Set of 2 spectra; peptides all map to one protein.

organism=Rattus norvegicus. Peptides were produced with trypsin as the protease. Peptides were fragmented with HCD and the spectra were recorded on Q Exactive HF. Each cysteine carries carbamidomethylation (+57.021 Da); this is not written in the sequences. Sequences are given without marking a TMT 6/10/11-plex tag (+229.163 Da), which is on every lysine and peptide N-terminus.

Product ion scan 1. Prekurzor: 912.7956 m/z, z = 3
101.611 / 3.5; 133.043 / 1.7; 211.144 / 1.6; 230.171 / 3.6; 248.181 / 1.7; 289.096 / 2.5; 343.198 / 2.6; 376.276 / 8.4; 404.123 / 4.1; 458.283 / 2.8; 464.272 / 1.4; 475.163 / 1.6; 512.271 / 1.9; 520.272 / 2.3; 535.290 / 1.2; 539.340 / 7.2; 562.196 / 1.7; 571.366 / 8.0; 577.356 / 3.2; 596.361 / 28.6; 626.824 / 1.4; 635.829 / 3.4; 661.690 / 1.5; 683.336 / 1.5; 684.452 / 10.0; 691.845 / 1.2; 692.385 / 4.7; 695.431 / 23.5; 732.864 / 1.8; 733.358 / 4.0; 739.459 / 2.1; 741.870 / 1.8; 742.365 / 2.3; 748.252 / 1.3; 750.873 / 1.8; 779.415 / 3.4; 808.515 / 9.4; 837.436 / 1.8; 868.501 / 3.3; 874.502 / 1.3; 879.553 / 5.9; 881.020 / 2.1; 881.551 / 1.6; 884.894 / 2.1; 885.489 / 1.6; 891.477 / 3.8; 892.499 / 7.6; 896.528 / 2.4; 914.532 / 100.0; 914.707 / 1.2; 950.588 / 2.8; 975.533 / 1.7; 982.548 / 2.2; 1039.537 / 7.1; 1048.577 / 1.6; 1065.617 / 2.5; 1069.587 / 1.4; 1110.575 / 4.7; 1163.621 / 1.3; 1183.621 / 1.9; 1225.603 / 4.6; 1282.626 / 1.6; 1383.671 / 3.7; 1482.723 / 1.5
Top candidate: AYIDSLM[Oxidation]ADGTCQDAAIVGYK [99%]
Assigned peaks:
101.611 / 3.5 "?"; 133.043 / 1.7 "imm C(cam)"; 211.144 / 1.6 "?"; 230.171 / 3.6 "intact tag"; 248.181 / 1.7 "?"; 289.096 / 2.5 "?"; 343.198 / 2.6 "?"; 376.276 / 8.4 "y1"; 404.123 / 4.1 "internal-CQD"; 458.283 / 2.8 "?"; 464.272 / 1.4 "b2"; 475.163 / 1.6 "internal-CQDA"; 512.271 / 1.9 "?"; 520.272 / 2.3 "?"; 535.290 / 1.2 "?"; 539.340 / 7.2 "y2"; 562.196 / 1.7 "?"; 571.366 / 8.0 "?"; 577.356 / 3.2 "b3"; 596.361 / 28.6 "y3"; 626.824 / 1.4 "?"; 635.829 / 3.4 "?"; 661.690 / 1.5 "?"; 683.336 / 1.5 "?"; 684.452 / 10.0 "?"; 691.845 / 1.2 "?"; 692.385 / 4.7 "b4"; 695.431 / 23.5 "y4"; 732.864 / 1.8 "?"; 733.358 / 4.0 "?"; 739.459 / 2.1 "?"; 741.870 / 1.8 "?"; 742.365 / 2.3 "?"; 748.252 / 1.3 "?"; 750.873 / 1.8 "?"; 779.415 / 3.4 "b5"; 808.515 / 9.4 "y5"; 837.436 / 1.8 "?"; 868.501 / 3.3 "?"; 874.502 / 1.3 "?"; 879.553 / 5.9 "y6"; 881.020 / 2.1 "?"; 881.551 / 1.6 "?"; 884.894 / 2.1 "?"; 885.489 / 1.6 "?"; 891.477 / 3.8 "?"; 892.499 / 7.6 "b6"; 896.528 / 2.4 "?"; 914.532 / 100.0 "?"; 914.707 / 1.2 "?"; 950.588 / 2.8 "y7"; 975.533 / 1.7 "b7-64"; 982.548 / 2.2 "?"; 1039.537 / 7.1 "b7"; 1048.577 / 1.6 "?"; 1065.617 / 2.5 "y8"; 1069.587 / 1.4 "?"; 1110.575 / 4.7 "b8"; 1163.621 / 1.3 "?"; 1183.621 / 1.9 "?"; 1225.603 / 4.6 "b9"; 1282.626 / 1.6 "b10"; 1383.671 / 3.7 "b11"; 1482.723 / 1.5 "?"

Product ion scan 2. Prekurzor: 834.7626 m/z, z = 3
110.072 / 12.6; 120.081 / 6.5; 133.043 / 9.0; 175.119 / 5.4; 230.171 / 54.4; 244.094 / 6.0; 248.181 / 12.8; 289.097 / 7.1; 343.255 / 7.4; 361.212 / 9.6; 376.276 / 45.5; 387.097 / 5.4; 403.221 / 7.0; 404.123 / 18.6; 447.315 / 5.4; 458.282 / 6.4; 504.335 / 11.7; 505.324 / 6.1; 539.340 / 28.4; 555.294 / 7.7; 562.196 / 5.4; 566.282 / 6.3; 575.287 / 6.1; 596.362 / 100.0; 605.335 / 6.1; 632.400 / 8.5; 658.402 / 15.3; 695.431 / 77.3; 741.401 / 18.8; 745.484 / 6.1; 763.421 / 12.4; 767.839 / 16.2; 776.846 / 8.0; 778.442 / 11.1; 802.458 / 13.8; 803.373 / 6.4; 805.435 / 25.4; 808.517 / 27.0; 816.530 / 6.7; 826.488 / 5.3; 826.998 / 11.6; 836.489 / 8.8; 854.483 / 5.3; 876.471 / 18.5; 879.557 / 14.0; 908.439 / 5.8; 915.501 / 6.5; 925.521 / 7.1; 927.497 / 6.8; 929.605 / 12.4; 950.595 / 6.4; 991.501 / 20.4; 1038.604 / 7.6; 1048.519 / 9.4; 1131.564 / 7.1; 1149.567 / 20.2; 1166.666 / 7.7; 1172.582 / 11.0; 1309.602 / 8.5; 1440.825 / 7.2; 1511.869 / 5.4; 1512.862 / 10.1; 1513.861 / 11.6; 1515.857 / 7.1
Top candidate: IDSLM[Oxidation]ADGTCQDAAIVGYK [99%]
Assigned peaks:
110.072 / 12.6 "?"; 120.081 / 6.5 "?"; 133.043 / 9.0 "imm C(cam)"; 175.119 / 5.4 "?"; 230.171 / 54.4 "intact tag"; 244.094 / 6.0 "internal-QD"; 248.181 / 12.8 "?"; 289.097 / 7.1 "internal-CQ"; 343.255 / 7.4 "b1"; 361.212 / 9.6 "?"; 376.276 / 45.5 "y1"; 387.097 / 5.4 "?"; 403.221 / 7.0 "?"; 404.123 / 18.6 "internal-CQD"; 447.315 / 5.4 "?"; 458.282 / 6.4 "b2"; 504.335 / 11.7 "?"; 505.324 / 6.1 "?"; 539.340 / 28.4 "y2"; 555.294 / 7.7 "?"; 562.196 / 5.4 "?"; 566.282 / 6.3 "?"; 575.287 / 6.1 "?"; 596.362 / 100.0 "y3"; 605.335 / 6.1 "?"; 632.400 / 8.5 "?"; 658.402 / 15.3 "b4"; 695.431 / 77.3 "y4"; 741.401 / 18.8 "?"; 745.484 / 6.1 "?"; 763.421 / 12.4 "?"; 767.839 / 16.2 "?"; 776.846 / 8.0 "?"; 778.442 / 11.1 "?"; 802.458 / 13.8 "?"; 803.373 / 6.4 "?"; 805.435 / 25.4 "b5"; 808.517 / 27.0 "y5"; 816.530 / 6.7 "?"; 826.488 / 5.3 "?"; 826.998 / 11.6 "?"; 836.489 / 8.8 "?"; 854.483 / 5.3 "?"; 876.471 / 18.5 "b6"; 879.557 / 14.0 "y6"; 908.439 / 5.8 "?"; 915.501 / 6.5 "?"; 925.521 / 7.1 "?"; 927.497 / 6.8 "b7-64"; 929.605 / 12.4 "?"; 950.595 / 6.4 "y7"; 991.501 / 20.4 "b7"; 1038.604 / 7.6 "?"; 1048.519 / 9.4 "b8"; 1131.564 / 7.1 "b9-18"; 1149.567 / 20.2 "b9"; 1166.666 / 7.7 "?"; 1172.582 / 11.0 "?"; 1309.602 / 8.5 "b10"; 1440.825 / 7.2 "?"; 1511.869 / 5.4 "?"; 1512.862 / 10.1 "?"; 1513.861 / 11.6 "?"; 1515.857 / 7.1 "?"

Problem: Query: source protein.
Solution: Profilin-1 (Pfn1, P62963).

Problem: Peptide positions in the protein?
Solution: AYIDSLMADGTCQDAAIVGYK (6-26), IDSLMADGTCQDAAIVGYK (8-26).

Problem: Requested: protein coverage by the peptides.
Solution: Out of 140 residues, 21; that is 15%.